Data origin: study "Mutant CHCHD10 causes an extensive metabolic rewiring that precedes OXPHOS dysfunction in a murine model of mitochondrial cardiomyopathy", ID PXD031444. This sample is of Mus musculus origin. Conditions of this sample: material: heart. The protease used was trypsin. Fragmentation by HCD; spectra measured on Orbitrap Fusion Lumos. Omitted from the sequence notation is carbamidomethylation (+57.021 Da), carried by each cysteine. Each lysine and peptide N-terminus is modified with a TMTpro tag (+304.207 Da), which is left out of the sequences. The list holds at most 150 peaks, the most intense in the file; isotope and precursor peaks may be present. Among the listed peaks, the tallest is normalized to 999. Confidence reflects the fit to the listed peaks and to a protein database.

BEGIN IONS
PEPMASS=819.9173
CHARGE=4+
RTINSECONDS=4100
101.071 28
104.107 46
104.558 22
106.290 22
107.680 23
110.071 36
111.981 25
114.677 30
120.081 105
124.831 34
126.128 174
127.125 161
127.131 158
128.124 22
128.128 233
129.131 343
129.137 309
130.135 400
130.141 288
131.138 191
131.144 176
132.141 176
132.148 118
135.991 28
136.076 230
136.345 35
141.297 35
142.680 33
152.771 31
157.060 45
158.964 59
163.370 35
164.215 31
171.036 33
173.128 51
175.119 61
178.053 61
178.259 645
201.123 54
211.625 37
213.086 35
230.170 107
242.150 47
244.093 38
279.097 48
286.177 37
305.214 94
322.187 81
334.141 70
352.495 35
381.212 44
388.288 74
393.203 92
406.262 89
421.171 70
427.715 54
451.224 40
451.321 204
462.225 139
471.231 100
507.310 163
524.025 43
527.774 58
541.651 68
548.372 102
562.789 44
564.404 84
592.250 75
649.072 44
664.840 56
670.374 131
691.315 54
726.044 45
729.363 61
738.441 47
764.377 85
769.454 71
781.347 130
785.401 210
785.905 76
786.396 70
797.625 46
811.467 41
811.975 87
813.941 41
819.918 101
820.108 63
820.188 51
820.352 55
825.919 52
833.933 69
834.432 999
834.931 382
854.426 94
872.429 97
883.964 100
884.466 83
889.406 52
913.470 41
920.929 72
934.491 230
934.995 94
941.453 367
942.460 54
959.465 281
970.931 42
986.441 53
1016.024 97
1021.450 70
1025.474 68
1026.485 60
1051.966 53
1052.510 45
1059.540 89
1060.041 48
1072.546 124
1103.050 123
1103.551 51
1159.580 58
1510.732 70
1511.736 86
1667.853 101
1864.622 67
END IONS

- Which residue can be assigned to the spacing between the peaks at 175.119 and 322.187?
  The difference is 147.068, which corresponds to phenylalanine (F), residue mass 147.068.

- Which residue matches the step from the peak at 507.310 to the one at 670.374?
  gap=163.064; residue=tyrosine (Y); residue mass=163.063

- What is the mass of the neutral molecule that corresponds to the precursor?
  The value is 3275.640 Da, the product of (m/z − 1.00728) and 4.

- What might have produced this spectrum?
  TTYDSSLSSYTVPLEKDNSEEFR
Probability: 99%
Other contenders: none

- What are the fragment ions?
  * 120.08 = imm(F)
* 126.13 = tag reporter
* 127.13 = tag reporter
* 127.13 = tag reporter
* 128.12 = tag reporter
* 128.13 = tag reporter
* 129.13 = tag reporter
* 129.14 = tag reporter
* 130.14 = tag reporter
* 130.14 = tag reporter
* 131.14 = tag reporter
* 131.14 = tag reporter
* 132.14 = tag reporter
* 132.15 = tag reporter
* 136.08 = imm(Y)
* 173.13 = SL-28 internal
* 175.12 = y(1)
* 201.12 = SL internal
* 279.10 = YD internal
* 305.21 = cleaved tag
* 322.19 = y(2)
* 406.26 = b(1)
* 451.22 = y(3)
* 507.31 = b(2)
* 664.84 = y(8)^2
* 670.37 = b(3)
* 729.36 = y(9)^2
* 781.35 = y(6)
* 785.40 = b(4)
* 819.92 = p^4
* 825.92 = y(11)-17^2
* 834.43 = y(11)^2
* 834.93 = y(11)^2 iso1
* 854.43 = b(5)-18
* 872.43 = b(5)
* 883.96 = y(12)^2
* 884.47 = y(12)^2 iso1
* 934.49 = y(13)^2
* 935.00 = y(13)^2 iso1
* 941.45 = b(6)-18
* 942.46 = b(6)-18 iso1
* 959.47 = b(6)
* 1016.02 = y(14)^2
* 1059.54 = y(15)^2
* 1060.04 = y(15)^2 iso1
* 1072.55 = b(7)
* 1103.05 = y(16)^2
* 1103.55 = y(16)^2 iso1
* 1159.58 = b(8)
* 1510.73 = b(11)
* 1511.74 = b(11) iso1
* 1667.85 = y(11)

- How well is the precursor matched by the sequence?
  Theoretical m/z = 819.9155, thus error = +2.1 ppm.